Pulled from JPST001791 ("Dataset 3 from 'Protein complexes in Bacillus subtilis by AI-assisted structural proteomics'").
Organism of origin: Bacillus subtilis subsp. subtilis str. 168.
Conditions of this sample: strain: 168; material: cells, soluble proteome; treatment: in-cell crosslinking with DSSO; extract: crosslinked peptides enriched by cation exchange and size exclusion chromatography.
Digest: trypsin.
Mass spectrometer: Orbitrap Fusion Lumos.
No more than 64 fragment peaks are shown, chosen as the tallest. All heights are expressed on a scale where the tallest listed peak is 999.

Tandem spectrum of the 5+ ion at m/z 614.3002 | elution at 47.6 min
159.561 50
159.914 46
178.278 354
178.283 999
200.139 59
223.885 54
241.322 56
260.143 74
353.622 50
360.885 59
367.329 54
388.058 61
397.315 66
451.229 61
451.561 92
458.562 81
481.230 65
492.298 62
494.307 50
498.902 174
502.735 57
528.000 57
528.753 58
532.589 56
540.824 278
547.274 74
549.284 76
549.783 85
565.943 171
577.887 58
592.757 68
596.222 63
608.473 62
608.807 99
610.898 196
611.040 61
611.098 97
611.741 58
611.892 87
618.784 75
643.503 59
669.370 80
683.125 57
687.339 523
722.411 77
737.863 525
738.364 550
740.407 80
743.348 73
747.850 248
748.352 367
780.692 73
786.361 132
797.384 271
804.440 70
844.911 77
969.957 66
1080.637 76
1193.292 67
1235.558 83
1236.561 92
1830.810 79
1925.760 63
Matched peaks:
y14++ isotope	738.364
y14++	737.863
y13++	687.339
b12++ isotope	748.352
b13++	797.384
b12++	747.850
precursor-NH3^5	610.898
b12+++	498.902
b10++	608.807
precursor-NH3^5 isotope	611.098
y11++ isotope	549.783
y13+++	458.562
y16++	844.911
y11++	549.284
b2+	260.143
y2-H2O+	200.139
First choice: MKPPVEKNEYYDVTFEDLTHEGAGVAK
Match confidence: probable, 90%
Modifications: none
Formula: C137H207N33O45S
Calculated monoisotopic mass: 3066.4645 Da
Precursor mass error: +0.1 ppm
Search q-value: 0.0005
Taxon: Bacillus subtilis
Order taken from the database: M1-K2, P3-Y10, F15-E16, D17-K27